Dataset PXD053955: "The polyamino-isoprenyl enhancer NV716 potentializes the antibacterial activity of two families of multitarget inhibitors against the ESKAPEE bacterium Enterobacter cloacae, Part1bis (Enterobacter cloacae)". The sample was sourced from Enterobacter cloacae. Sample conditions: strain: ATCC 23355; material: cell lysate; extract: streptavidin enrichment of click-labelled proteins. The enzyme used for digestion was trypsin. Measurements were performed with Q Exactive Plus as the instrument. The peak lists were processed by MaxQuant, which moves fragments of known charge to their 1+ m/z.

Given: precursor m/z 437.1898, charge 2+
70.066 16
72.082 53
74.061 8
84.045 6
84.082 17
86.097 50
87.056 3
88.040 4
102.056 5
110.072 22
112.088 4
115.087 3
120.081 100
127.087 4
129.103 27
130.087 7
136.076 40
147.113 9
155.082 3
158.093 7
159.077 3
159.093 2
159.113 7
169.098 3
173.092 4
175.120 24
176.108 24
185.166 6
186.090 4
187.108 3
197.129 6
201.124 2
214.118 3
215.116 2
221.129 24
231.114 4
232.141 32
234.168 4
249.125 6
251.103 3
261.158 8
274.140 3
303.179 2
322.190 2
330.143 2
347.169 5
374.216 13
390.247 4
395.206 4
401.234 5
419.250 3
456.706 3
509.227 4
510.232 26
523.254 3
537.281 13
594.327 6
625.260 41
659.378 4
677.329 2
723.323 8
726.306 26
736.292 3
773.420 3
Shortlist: {"FTDYDGR": "99%"}
Modifications: none
Calculated monoisotopic mass: 872.3664 Da
Error: -1.6 ppm
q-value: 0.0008
Fragment matches:
70.066 16 unknown
72.082 53 unknown
74.061 8 imm(T)
84.045 6 unknown
84.082 17 unknown
86.097 50 unknown
87.056 3 unknown
88.040 4 imm(D)
102.056 5 unknown
110.072 22 unknown
112.088 4 imm(R-NH3)
115.087 3 unknown
120.081 100 imm(F)
127.087 4 unknown
129.103 27 unknown
130.087 7 unknown
136.076 40 imm(Y)
147.113 9 unknown
155.082 3 unknown
158.093 7 y1-NH3+
159.077 3 unknown
159.093 2 unknown
159.113 7 unknown
169.098 3 unknown
173.092 4 unknown
175.120 24 y1+
176.108 24 unknown
185.166 6 unknown
186.090 4 unknown
187.108 3 unknown
197.129 6 unknown
201.124 2 unknown
214.118 3 unknown
215.116 2 y2-NH3+
221.129 24 a2+
231.114 4 b2-H2O+
232.141 32 y2+
234.168 4 unknown
249.125 6 b2+
251.103 3 unknown
261.158 8 unknown
274.140 3 unknown
303.179 2 unknown
322.190 2 unknown
330.143 2 y3-NH3+
347.169 5 y3+
374.216 13 unknown
390.247 4 unknown
395.206 4 unknown
401.234 5 unknown
419.250 3 unknown
456.706 3 unknown
509.227 4 unknown
510.232 26 y4+
523.254 3 unknown
537.281 13 unknown
594.327 6 unknown
625.260 41 y5+
659.378 4 unknown
677.329 2 unknown
723.323 8 unknown
726.306 26 y6+
736.292 3 unknown
773.420 3 unknown